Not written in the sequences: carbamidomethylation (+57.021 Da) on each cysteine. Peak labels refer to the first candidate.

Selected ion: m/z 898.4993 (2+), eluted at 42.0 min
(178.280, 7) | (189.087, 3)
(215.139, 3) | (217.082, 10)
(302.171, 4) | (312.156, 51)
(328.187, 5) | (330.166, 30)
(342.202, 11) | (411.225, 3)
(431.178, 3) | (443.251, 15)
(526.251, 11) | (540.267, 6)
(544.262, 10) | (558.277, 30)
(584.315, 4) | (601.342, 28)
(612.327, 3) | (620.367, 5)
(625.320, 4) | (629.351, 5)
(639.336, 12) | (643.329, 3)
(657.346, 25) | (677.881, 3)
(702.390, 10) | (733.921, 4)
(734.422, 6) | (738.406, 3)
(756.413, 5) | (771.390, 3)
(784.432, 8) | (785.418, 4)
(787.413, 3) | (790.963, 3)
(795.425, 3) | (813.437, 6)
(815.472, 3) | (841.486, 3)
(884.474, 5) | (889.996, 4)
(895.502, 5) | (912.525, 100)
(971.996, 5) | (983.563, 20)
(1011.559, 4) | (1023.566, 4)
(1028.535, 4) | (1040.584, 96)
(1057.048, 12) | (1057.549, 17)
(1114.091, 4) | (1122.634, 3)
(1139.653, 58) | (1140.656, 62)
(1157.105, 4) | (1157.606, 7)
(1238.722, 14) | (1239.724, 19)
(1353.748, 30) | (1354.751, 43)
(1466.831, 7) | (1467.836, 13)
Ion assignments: 601.342 y_5, 702.390 y_6 +T, 815.472 y_7 +L, 912.525 y_8 +P, 983.563 y_9 +A, 1040.584 y_10 +G, 1139.653 y_11 +V, 1238.722 y_12 +V, 1353.748 y_13 +D, 1466.831 y_14 +I, 733.921 y_14(2+), 217.082 b_2 +DT, 330.166 b_3 +I, 443.251 b_4 +I, 558.277 b_5 +D, 657.346 b_6 +V, 756.413 b_7 +V, 813.437 b_8 +G, 884.474 b_9 +A, 584.315 y_5-NH3, 895.502 y_8-NH3, 1023.566 y_10-NH3, 1122.634 y_11-NH3, 312.156 b_3-H2O, 540.267 b_5-H2O, 639.336 b_6-H2O, 738.406 b_7-H2O, 795.425 b_8-H2O, 189.087 a_2, 302.171 a_3, 629.351 a_6, 215.139 TI internal, 328.187 IDV internal, 342.202 IID internal, 734.422 y_14(2+)+i, 1140.656 y_11+i, 1239.724 y_12+i, 1354.751 y_13+i
Assignment: DTIIDVVGAPLTPNSRK - near certain, 99%
Molecular formula: C78H134N22O26 | Calculated monoisotopic mass: 1794.9840 Da | Cleavages seen: 11 of 16 | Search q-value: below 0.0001 | Measured neutral mass: 1794.984 Da

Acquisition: Species listed for the study: Homo sapiens and Mus musculus. Experimental condition: genotype: JMJD5 wild type. The protein sample was treated with trypsin for digestion. Instrument = Orbitrap Fusion Lumos; fragmentation = HCD.